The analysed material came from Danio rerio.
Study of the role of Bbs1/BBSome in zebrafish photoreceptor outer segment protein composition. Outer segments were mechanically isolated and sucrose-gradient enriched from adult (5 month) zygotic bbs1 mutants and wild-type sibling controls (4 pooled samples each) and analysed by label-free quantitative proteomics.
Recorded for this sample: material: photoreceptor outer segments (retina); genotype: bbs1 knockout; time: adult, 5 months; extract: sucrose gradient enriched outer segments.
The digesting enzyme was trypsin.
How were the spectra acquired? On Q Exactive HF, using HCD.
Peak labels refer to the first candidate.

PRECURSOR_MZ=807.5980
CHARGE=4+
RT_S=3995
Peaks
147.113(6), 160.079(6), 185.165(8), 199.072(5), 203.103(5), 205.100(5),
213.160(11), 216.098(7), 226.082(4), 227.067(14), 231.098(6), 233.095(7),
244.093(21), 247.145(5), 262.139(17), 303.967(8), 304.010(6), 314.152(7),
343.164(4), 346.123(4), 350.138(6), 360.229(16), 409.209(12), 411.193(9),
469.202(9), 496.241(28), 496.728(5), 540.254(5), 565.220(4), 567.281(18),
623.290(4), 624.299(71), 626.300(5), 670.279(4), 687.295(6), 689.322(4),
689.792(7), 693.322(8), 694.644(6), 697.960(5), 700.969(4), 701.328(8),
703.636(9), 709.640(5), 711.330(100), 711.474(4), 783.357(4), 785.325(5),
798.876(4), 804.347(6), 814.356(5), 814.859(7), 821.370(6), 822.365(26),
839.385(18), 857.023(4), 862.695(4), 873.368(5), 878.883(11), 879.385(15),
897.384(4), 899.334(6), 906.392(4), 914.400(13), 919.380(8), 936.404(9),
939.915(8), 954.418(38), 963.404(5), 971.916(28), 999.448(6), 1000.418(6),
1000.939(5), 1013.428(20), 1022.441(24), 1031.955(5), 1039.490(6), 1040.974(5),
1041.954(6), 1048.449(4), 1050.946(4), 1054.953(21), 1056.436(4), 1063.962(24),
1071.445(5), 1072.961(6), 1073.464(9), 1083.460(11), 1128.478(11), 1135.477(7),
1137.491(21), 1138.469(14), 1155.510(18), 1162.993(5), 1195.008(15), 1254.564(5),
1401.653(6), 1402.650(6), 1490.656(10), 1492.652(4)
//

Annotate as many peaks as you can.
147.11 -> y1+; 262.14 -> y2+; 409.21 -> y3+; 496.24 -> y4+; 567.28 -> y5+; 624.30 -> y6+; 711.33 -> y7+; 839.39 -> y8+; 954.42 -> y9+; 1083.46 -> y10+; 233.10 -> b2+; 540.25 -> b5+; 687.30 -> b6+; 873.37 -> b7+; 1135.48 -> b9+; 1490.66 -> b12+; 814.36 -> b13++; 878.88 -> b14++; 914.40 -> b15++; 971.92 -> b16++; 1022.44 -> b17++; 1072.96 -> b18++; 1137.49 -> b19++; 1195.01 -> b20++; 693.32 -> y7-H2O+; 821.37 -> y8-H2O+; 822.37 -> y8-NH3+; 411.19 -> y8-H2O++; 936.40 -> y9-H2O+; 469.20 -> y9-NH3++; 314.15 -> b3-H2O+; 963.40 -> b16-NH3++; 1013.43 -> b17-H2O++; 1063.96 -> b18-H2O++; 1128.48 -> b19-H2O++; 205.10 -> a2+; 203.10 -> internal-TT; 216.10 -> internal-QS; 231.10 -> internal-TE; 244.09 -> internal-DQ; 346.12 -> internal-TED; 814.86 -> b13++ isotope; 879.39 -> b14++ isotope; 1073.46 -> b18++ isotope

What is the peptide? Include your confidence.
MTVAHM(ox)WFDNQIHEADTTEDQSGASFDK
Conf.: confident

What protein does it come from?
Sodium/potassium-transporting ATPase subunit alpha (atp1a3a, Q6P271), residues 386 to 413.

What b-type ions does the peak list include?
b2, b5, b6, b7, b9, b12, b13, b14, b15, b16, b17, b18, b19 and b20.

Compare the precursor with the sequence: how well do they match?
Calculated m/z: 807.5975; error: +0.7 ppm.

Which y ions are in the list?
y1, y2, y3, y4, y5, y6, y7, y8, y9 and y10.